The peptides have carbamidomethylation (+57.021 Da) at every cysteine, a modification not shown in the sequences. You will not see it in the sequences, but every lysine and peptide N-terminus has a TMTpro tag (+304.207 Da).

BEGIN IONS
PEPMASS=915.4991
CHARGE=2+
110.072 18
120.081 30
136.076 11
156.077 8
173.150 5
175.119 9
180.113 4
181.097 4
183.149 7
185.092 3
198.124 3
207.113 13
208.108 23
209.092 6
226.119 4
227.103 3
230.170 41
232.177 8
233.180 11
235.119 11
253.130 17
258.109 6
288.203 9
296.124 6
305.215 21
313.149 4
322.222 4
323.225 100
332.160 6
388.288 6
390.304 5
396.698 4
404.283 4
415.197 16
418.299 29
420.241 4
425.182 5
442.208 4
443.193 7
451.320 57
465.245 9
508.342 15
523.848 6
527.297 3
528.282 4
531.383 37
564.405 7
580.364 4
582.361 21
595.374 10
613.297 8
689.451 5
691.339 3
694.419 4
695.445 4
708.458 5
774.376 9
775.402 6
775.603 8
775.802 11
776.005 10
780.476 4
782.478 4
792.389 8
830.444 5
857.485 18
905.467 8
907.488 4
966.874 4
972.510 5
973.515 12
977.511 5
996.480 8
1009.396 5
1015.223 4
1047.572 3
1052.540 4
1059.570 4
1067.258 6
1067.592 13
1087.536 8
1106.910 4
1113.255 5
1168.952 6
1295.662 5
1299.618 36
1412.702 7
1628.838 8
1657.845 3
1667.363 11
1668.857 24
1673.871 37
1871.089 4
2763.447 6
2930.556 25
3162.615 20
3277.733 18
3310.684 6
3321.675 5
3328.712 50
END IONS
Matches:
- LIPDDDYWGK, probability 99%
Modifications: only the fixed ones; Calculated mass: 1828.9856 Da; Precursor error: -1.1 ppm; Bond coverage: 8 of 9; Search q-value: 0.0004; Protein match: Supervillin isoform X1 (SVIL, A0A9F5IXR4); Residues: 1688-1697; Measured neutral mass: 1828.984 Da
Fragment assignments: 136.076 (Y immonium); 305.215 (cleaved tag); 390.304 (a1+); 418.299 (b1+); 451.320 (y1+); 508.342 (y2+); 531.383 (b2+); 694.419 (y3+); 857.485 (y4+); 972.510 (y5+); 973.515 (b6+); 1087.536 (y6+); 1299.618 (y8+); 1412.702 (y9+)

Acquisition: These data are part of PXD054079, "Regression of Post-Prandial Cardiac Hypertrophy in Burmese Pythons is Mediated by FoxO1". Species: Python bivittatus. Digestion was done with trypsin. Instrument | Q Exactive HF-X. The peak lists were processed by MaxQuant, which moves fragments of known charge to their 1+ m/z.